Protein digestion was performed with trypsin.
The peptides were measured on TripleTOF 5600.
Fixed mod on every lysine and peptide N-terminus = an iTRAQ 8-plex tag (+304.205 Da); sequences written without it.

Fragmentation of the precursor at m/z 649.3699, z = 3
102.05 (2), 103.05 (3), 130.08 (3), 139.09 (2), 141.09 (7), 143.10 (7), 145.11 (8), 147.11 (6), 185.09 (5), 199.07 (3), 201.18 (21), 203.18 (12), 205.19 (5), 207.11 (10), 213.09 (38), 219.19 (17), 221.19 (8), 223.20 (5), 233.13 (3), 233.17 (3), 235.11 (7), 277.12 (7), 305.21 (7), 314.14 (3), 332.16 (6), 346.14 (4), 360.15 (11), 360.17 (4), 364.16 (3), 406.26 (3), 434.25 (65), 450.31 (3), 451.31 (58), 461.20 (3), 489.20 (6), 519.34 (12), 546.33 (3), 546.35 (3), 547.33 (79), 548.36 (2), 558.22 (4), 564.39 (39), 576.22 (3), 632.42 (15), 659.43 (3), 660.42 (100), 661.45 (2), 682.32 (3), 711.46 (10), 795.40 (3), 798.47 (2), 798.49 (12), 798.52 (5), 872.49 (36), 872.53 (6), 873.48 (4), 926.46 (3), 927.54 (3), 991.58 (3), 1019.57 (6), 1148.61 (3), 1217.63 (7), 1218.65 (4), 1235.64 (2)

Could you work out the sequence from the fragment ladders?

In neutral form, the 3+ precursor at m/z 649.3699 has a mass of 1945.088 Da.

The y series goes from the C-terminus, and its starting value is water plus a proton (19.018):
y1 451.31: +432.29 = K(+304.21)
y2 564.39: +113.08 = L/I
y3 711.46: +147.07 = F
y4 798.49: +87.03 = S
y5 927.54: +129.05 = E
Last y ion to whole peptide (MH+): 1018.56 = an unassigned stretch

b ions: N-terminus first, starting mass one proton (1.007):
b1 434.25: +433.24 = E with the terminal +304.21
b2 547.33: +113.08 = L/I
b3 660.42: +113.09 = L/I
b5 872.49: +212.07 = maybe D + P; order not shown
b6 1019.57: +147.08 = F
b7 1148.61: +129.04 = E
b8 1235.64: +87.03 = S
The last b ion falls 692.44 short of MH+ minus water, which corresponds to an unassigned stretch

These singly charged ions give only part of the sequence: ELL[gap 212.07]FESFLK. L is written for L/I.

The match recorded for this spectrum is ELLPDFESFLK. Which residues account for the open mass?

PD accounts for the 212.07 gap (calc. 212.080).
Calculated mass 1945.102 Da; observed 1945.088 Da.

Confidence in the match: 99%
Peak labels: imm E = 102.05, PD-CO internal = 185.09, PD internal = 213.09, tag ion = 305.21, PDF internal = 360.15, a1 = 406.26, b1 = 434.25, y1 = 451.31, a2 = 519.34, b2 = 547.33, y2 = 564.39, PDFES internal = 576.22, a3 = 632.42, b3 = 660.42, y3 = 711.46, y4 = 798.49, b5 = 872.49, y5 = 927.54, b6 = 1019.57, b7 = 1148.61, b8-H2O = 1217.63, b8 = 1235.64